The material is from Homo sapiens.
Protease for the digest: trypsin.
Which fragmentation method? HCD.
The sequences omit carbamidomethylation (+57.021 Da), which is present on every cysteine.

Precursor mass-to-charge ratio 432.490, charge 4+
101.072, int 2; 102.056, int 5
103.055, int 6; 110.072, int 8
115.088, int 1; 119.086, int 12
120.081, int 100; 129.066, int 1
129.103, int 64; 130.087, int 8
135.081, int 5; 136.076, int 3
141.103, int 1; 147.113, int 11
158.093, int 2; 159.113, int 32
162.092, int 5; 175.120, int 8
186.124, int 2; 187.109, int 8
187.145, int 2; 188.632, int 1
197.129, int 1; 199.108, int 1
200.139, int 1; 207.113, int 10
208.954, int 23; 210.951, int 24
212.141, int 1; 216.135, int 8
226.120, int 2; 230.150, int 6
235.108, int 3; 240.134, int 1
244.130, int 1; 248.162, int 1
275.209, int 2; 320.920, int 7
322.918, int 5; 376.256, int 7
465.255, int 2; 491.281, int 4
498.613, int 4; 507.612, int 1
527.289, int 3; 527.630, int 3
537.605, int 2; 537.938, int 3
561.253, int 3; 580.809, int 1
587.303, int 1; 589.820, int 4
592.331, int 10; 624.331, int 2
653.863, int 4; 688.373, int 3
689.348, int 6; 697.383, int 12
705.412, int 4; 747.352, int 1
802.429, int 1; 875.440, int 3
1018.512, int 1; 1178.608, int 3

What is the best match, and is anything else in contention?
{"FSVSKTEDKITDTKK": "good"}

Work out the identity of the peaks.
147.113: y(1), 275.209: y(2), 376.256: y(3), 188.632: y(3)(2+), 491.281: y(4), 592.331: y(5), 705.412: y(6), 589.820: y(10)(2+), 653.863: y(11)(2+), 697.383: y(12)(2+), 465.255: y(12)(3+), 527.289: y(14)(3+), 235.108: b(2), 129.103: y(1)-18, 130.087: y(1)-17, 580.809: y(10)-18(2+), 688.373: y(12)-18(2+), 207.113: a(2), 159.113: int(SV-28), 187.109: int(SV), 212.141: int(KT-18), 216.135: int(SK), 230.150: int(KT), 244.130: int(DK), 102.056: immonium E, 120.081: immonium F

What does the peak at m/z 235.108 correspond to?
The ion observed at m/z 235.108 is b(2). It represents the first 2 residues (FS), charge 1+.